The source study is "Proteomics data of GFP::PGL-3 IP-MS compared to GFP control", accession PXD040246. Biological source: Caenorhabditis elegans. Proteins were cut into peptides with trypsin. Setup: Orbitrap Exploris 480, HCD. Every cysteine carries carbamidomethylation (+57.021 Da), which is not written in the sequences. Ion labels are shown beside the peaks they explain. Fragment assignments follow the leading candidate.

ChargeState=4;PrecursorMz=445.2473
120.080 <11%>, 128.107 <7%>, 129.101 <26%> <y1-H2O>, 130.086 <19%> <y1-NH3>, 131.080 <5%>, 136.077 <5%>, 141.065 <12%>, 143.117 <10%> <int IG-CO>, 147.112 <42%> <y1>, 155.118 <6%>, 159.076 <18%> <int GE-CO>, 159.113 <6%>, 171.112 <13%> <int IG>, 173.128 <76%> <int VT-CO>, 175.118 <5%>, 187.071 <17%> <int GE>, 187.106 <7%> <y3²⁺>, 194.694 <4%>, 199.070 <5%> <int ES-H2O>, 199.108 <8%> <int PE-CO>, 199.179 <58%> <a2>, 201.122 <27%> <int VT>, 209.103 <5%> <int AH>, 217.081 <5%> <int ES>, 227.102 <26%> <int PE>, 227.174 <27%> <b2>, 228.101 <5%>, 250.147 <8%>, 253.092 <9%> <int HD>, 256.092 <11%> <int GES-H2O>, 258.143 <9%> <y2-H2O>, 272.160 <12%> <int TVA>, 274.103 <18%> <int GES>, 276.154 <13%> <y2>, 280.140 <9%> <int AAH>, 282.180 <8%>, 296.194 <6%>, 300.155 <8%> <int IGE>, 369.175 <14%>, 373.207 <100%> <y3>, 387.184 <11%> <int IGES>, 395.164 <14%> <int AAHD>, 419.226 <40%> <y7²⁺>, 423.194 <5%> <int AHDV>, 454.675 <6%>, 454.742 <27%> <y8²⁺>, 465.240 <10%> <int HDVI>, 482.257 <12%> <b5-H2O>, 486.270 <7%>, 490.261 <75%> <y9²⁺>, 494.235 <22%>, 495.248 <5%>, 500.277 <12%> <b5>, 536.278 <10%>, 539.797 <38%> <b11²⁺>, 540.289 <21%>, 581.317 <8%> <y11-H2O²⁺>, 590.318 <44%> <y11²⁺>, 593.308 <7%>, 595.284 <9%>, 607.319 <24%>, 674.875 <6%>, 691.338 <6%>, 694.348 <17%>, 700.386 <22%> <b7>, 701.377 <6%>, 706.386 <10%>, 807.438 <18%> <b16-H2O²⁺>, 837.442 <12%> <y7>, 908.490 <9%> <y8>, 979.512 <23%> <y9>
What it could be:
1) IIGESVTVAAHDVIPEK, 0.99
Modified residues: none; Elemental formula: C79H132N20O26; Calculated monoisotopic mass: 1776.9622 Da; Precursor error: -1.2 ppm; Backbone bonds with an ion: 11 of 16; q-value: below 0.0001; Source protein: Guanyl-specific ribonuclease pgl-3 (pgl-3, G5EBV6); Position in protein: 504-520; Protein's organism: Caenorhabditis elegans; Observed mass: 1776.960 Da; Residues whose order the peaks leave open: G3-S5, D12-I14